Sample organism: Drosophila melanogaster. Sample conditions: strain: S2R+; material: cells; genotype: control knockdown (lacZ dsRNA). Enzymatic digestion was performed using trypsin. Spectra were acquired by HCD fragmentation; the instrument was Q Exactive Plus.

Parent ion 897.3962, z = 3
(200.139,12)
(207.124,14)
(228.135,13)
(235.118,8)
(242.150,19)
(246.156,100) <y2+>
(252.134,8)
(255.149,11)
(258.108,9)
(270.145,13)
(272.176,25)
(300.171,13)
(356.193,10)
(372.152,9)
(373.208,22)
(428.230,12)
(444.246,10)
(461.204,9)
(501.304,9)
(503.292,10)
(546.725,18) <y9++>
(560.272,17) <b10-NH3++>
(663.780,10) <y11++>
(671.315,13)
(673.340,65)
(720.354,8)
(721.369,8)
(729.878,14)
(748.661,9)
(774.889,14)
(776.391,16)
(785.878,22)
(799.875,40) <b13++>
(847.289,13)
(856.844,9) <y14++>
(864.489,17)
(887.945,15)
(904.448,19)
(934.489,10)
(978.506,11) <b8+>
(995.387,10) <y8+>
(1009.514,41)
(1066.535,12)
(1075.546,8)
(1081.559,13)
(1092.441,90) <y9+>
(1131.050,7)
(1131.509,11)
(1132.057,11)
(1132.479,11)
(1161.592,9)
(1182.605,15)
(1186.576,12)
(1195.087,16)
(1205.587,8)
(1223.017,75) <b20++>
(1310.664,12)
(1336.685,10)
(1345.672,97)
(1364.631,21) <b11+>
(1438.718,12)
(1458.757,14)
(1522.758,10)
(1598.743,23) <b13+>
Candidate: FLADRFVEGTC[Nethylmaleimide]PHPGC[Nethylmaleimide]GYEDAR
Estimated confidence: tentative
Could also be: none in contention
Precursor neutral mass: 2689.167 Da
Further peaks fit a co-eluting peptide: NLQQQTFTIEFAPEK, 2+, precursor 897.45. Ions: b2+ 228.135, b3+ 356.193, y3+ 373.208, y4+ 444.246, y6+ 720.354, y8+ 934.489, y9+ 1081.559, y10+ 1182.605, y11+ 1310.664, y12+ 1438.718